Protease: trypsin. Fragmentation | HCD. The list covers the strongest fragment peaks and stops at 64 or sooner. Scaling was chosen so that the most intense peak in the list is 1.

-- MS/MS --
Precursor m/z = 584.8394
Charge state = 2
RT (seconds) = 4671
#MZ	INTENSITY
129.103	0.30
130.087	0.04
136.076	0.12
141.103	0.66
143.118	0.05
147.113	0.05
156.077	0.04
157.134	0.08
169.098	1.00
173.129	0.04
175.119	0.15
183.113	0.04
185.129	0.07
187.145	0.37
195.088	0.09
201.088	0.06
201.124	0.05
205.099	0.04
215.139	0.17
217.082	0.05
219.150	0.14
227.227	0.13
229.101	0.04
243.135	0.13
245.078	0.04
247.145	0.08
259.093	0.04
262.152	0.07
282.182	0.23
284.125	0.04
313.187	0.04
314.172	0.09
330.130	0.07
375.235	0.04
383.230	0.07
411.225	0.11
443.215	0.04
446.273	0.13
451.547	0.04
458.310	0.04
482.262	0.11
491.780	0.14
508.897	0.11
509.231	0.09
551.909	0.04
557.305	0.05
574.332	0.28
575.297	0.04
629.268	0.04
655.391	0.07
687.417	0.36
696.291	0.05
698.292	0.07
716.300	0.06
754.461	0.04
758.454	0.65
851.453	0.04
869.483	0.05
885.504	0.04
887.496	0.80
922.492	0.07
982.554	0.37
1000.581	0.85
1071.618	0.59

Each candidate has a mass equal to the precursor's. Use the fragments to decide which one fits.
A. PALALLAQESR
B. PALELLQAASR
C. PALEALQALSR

PALEALQALSR, option C. The counts of b and y ions that match are 7 for A, 9 for B and 14 for C.

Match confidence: almost certain, 99%
Labelled peaks: a2 141.103; internal AL-CO 157.134; b2 169.098; internal LS-CO 173.129; y1 175.119; internal LS-H2O 183.113; internal AL 185.129; internal EA 201.088; internal LS 201.124; internal LE-CO 215.139; internal LE 243.135; y2 262.152; b3 282.182; internal ALQ 313.187; internal ALE 314.172; y3 375.235; a4 383.230; b4 411.225; y4 446.273; b5 482.262; y5-NH3 557.305; y5 574.332; y6 687.417; y7 758.454; y8-H2O 869.483; y8 887.496; y9 1000.581; y10 1071.618